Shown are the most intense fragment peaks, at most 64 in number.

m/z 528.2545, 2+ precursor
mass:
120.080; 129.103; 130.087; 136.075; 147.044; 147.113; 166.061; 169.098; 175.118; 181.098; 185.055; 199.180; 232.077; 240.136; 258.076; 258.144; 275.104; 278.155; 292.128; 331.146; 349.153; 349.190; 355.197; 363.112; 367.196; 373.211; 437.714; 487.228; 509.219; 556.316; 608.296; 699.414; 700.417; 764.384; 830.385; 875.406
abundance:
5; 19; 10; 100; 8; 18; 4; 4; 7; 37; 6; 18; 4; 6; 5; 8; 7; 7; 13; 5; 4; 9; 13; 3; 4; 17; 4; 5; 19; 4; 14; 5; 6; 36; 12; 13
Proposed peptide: YQGVVC[+57.0215]AMK [99%]
Chemical formula: C45H74N12O13S2
Calculated monoisotopic mass: 1054.4940 Da
Precursor error: +0.4 ppm
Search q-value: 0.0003
Measured neutral mass: 1054.494 Da
Peak assignments:
136.075  immonium Y
764.384  y7+
509.219  y4+
129.103  y1-H2O+
147.113  y1+
608.296  y5+
875.406  y8-NH3+
292.128  b2+
130.087  y1-NH3+
349.190  y3+
278.155  y2+
275.104  b2-NH3+
331.146  b3-H2O+
349.153  b3+
232.077  internal-C[+57.0215]A

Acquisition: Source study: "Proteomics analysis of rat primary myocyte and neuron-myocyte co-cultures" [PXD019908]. The sample originates from Rattus norvegicus. Sample conditions: material: neonatal cardiomyocyte and sympathetic neuron co-culture cells; treatment: co-culture with sympathetic stellate neurons. Proteins were proteolysed with trypsin. Instrument for these spectra: Q Exactive.